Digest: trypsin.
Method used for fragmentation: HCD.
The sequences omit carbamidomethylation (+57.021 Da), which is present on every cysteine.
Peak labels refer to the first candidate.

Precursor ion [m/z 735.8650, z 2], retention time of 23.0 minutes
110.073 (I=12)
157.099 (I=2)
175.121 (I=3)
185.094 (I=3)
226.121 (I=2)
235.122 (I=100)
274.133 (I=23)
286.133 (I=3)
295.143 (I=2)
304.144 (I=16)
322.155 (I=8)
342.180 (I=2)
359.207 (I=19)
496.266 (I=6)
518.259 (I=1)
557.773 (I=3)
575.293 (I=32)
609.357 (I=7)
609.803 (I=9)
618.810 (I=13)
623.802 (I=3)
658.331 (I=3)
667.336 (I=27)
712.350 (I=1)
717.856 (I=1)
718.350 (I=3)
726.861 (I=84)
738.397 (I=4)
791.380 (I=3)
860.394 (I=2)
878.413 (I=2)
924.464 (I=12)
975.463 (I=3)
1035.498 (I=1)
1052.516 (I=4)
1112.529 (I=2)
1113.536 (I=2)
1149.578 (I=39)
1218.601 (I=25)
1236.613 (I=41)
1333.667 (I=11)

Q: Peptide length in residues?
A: It contains 13 residues.

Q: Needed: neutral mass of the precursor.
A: 1469.715 Da; that is (m/z − 1.00728) times 2.

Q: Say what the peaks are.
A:
175.12	y1 +R
359.21	y3 +PS
496.27	y4 +H
609.36	y5 +L
738.40	y6 +E
924.46	y8 +GE
1052.52	y9 +Q
1149.58	y10 +P
575.29	y10^2+
1236.61	y11 +S
618.81	y11^2+
1333.67	y12 +P
667.34	y12^2+
235.12	b2 +HP
322.16	b3 +S
975.46	b9
1112.53	b10 +H
342.18	y3-17
1035.50	y9-17
1218.60	y11-18
609.80	y11-18^2+
658.33	y12-18^2+
304.14	b3-18
726.86	prec-18^2+
157.10	internal-PS-28
185.09	internal-PS
226.12	internal-PQ
110.07	imm. H
1113.54	b10 13C

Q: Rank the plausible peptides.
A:
#1 HPSPQGEELHPSR: secure

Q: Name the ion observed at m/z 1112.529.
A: Ion: b10. m/z: 1112.529. Corresponds to the first 10 residues (HPSPQGEELH), charge 1+.

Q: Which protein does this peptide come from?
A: Pleckstrin homology domain-containing family G member 7 (PLEKHG7, Q6ZR37), residues 165 to 177.

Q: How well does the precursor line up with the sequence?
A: Theory gives m/z 735.8578; the error is then +9.7 ppm.

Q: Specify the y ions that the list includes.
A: y1, y3, y4, y5, y6, y8, y9, y10, y11 and y12.